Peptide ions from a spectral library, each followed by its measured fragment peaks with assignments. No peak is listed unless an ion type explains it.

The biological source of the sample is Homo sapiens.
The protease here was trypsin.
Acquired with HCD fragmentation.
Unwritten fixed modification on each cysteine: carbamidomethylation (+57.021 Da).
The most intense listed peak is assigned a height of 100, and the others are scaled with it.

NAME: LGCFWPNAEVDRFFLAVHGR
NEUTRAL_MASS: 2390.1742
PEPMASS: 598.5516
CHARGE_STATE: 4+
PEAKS
110.071; 11 = imm(H)
120.081; 40 = imm(F)
133.043; 30 = imm(C(cam))
143.118; 9 = a2
159.091; 31 = imm(W)
171.113; 11 = b2
212.102; 14 = internal PN
218.059; 15 = internal GC
280.111; 20 = internal CF-CO
306.159; 12 = internal FW-CO
308.105; 11 = internal CF
331.143; 25 = b3
334.154; 11 = internal FW
365.126; 12 = internal GCF
369.197; 13 = y3
539.303; 13 = y5
551.816; 12 = y9²⁺
576.636; 36 = y15³⁺
652.386; 15 = y6
658.862; 16 = y11²⁺
723.383; 18 = y12²⁺
758.902; 27 = y13²⁺
759.404; 28 = y13²⁺ M+1
815.924; 34 = y14²⁺
855.939; 12 = y15-NH3²⁺
864.449; 100 = y15²⁺
Certainty: firm